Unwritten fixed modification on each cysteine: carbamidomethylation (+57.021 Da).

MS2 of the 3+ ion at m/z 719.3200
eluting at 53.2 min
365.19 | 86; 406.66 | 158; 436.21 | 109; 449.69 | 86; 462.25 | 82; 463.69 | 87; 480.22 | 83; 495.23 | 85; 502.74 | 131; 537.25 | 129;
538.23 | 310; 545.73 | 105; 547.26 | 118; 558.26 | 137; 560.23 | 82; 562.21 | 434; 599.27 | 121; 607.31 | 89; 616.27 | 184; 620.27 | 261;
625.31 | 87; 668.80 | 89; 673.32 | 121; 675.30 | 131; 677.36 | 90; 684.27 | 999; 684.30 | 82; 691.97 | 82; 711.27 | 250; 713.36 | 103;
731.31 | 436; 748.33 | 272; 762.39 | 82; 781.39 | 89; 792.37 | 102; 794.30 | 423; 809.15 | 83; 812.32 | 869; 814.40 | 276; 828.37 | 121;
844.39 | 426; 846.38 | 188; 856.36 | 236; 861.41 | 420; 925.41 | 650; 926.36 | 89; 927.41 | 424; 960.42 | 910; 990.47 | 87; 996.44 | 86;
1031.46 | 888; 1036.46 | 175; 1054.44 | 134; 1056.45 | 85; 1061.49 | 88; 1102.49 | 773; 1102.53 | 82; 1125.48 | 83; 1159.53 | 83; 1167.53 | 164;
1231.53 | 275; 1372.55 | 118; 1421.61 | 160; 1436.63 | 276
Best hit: NYM[Oxidation]HIGIDAAELQM[Oxidation]GDSMK
Reliability: probable
Alternative assignments: NYM[Oxidation]HIGIDAAELQMGDSM[Oxidation]K - unlikely
Modified residues: oxidation on M3 and oxidation on M14
Explained intensity: 55%
Protein match: Complement C3-like (LOC113097363, A0A6P6PBH0)
Precursor neutral mass: 2154.938 Da
Residues the ladder does not order: N1-H4, G6-D8, M14-G15, S17-K19
Assignments, taking the likeliest candidate: y(3)+ at 365.19 | y(7)++ at 406.66 | y(4)+ at 480.22 | b(4)+ at 562.21 | b(11)++ at 616.27 | y(6)-CH4SO+ at 620.27 | b(5)+ at 675.30 | y(6)+ at 684.27 | y(7)-CH4SO+ at 748.33 | b(7)-CH4SO+ at 781.39 | y(7)+ at 812.32 | b(7)-NH3+ at 828.37 | y(8)-CH4SO+ at 861.41 | y(8)+ at 925.41 | b(8)+ at 960.42 | b(9)+ at 1031.46 | y(9)+ at 1054.44 | y(10)-CH4SO+ at 1061.49 | b(10)+ at 1102.49 | y(10)+ at 1125.48 | b(11)-CH4SO+ at 1167.53 | b(11)+ at 1231.53

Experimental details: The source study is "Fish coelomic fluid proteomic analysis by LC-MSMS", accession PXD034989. The proteins underwent trypsin digestion. Spectra were acquired on timsTOF Pro.